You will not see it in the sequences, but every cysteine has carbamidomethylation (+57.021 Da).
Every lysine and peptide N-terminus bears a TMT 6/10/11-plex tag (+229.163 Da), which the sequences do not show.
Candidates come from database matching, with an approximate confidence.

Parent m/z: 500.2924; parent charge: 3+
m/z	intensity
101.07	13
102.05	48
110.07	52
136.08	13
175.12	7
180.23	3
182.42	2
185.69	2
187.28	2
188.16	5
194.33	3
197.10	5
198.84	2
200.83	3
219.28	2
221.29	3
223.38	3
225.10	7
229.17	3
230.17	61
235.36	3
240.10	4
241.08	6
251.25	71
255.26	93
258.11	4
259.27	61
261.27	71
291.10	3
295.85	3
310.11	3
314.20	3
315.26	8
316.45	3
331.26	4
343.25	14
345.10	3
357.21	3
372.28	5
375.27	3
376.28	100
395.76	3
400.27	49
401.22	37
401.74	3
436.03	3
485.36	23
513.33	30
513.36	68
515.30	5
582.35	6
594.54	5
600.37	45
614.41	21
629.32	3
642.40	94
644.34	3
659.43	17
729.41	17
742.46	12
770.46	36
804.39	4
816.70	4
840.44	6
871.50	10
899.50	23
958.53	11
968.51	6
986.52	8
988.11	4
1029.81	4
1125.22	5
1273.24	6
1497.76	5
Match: LGLEQESHK [near certain]
Modified residues: only the fixed ones | Monoisotopic mass: 1497.8557 Da | Error: -0.2 ppm | Share of listed intensity explained: 60% | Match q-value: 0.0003 | Precursor neutral mass: 1497.855 Da
Assignments: y1 = 376.28, y2 = 513.33, y3 = 600.37, y4 = 729.41, b1 = 343.25, b2 = 400.27, b3 = 513.36, b4 = 642.40, b5 = 770.46, b6 = 899.50, b7 = 986.52, y3-H2O = 582.35, y5-NH3 = 840.44, b7-H2O = 968.51, a1 = 315.26, a2 = 372.28, a3 = 485.36, a4 = 614.41, a5 = 742.46, a6 = 871.50, internal SH-CO = 197.10, internal SH = 225.10, internal EQ-H2O = 240.10, internal EQ = 258.11, imm(Q) = 101.07, imm(E) = 102.05, imm(H) = 110.07, cleaved tag = 230.17

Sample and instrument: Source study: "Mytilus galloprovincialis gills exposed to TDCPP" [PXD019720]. Origin (species): Mytilus galloprovincialis. Recorded for this sample: run type: fraction series; material: gills; mixed conditions: control, solvent control (acetone) and TDCPP 10 µg/L at 7 and 28 days; extract: high pH reversed-phase peptide fraction; fraction: fraction 4. Digestion was done with trypsin. The instrument used was LTQ Orbitrap Elite.